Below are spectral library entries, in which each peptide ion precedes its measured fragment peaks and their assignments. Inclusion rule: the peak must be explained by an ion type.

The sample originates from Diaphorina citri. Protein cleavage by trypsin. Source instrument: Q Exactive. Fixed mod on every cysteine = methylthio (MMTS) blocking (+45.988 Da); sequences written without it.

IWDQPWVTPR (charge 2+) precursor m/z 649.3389
159.09=34.11 "imm. W"
175.12=10.28 "y1"
244.09=10.88 "int. DQ"
272.17=43.65 "y2"
300.17=38.70 "b2"
373.22=17.90 "y3"
415.20=16.96 "b3"
433.23=7.81 "y7-H2O²⁺"
755.42=100.00 "y6"
866.45=9.06 "y7-NH3"
883.47=24.27 "y7"
998.50=53.22 "y8"
Conf.: almost certain, 99%